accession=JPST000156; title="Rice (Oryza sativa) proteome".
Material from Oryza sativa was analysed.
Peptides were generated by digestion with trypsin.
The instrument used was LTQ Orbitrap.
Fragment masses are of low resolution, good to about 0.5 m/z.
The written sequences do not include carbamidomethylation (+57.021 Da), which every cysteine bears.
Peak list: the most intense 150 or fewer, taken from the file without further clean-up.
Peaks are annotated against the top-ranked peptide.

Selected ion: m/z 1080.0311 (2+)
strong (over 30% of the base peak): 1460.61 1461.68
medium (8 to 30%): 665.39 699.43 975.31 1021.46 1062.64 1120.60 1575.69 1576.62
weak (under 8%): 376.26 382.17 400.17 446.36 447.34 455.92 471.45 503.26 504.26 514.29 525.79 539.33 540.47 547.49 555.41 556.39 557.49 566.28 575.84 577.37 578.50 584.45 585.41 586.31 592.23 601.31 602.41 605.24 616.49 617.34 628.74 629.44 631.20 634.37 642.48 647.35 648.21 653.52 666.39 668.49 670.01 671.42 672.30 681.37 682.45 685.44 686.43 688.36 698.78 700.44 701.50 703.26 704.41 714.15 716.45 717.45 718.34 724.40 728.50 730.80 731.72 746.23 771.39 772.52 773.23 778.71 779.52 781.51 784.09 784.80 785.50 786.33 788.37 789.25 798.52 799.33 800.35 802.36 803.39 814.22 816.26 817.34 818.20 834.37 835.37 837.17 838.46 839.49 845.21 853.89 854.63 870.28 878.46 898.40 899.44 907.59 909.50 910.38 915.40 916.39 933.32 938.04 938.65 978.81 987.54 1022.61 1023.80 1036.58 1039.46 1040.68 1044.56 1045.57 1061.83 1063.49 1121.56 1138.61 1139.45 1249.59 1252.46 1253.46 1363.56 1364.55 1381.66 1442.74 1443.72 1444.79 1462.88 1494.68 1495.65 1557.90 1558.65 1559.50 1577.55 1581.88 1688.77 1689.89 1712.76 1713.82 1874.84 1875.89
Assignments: y4 = 447.34, y6 +SM = 665.39, y8 +EI = 907.59, y9 +N = 1021.46, y10 +V = 1120.60, y11 +E = 1249.59, y13 +PN = 1460.61, y14 +D = 1575.69, y15 +L = 1688.77, y16 +W = 1874.84, y16(2+) = 938.04, b4 = 471.45, b5 +L = 584.45, b6 +D = 699.43, b8 +PN = 910.38, b9 +E = 1039.46, b12 +VNE = 1381.66, b13 +I = 1494.68, y6-H2O = 647.35, y13-H2O = 1442.74, y13-NH3 = 1443.72, b5-H2O = 566.28, b6-H2O = 681.37, a6 = 671.42, y6 iso1 = 666.39, b6 iso1 = 700.44, y13-NH3 iso1 = 1444.79, y13 iso1 = 1461.68, b13 iso1 = 1495.65, y14 iso1 = 1576.62, y15 iso1 = 1689.89, y16 iso1 = 1875.89
First choice: GKVWLDPNEVNEISMANSR
Est. probability: 99%
Modified residues: none | Chemical formula: C92H147N27O31S | Error: -0.0 ppm | Intensity explained: 57% | Bond coverage: 11 of 18 | Neutral mass: 2158.048 Da | Order taken from the database: G1-V3, P7-N8, S14-M15, A16-R19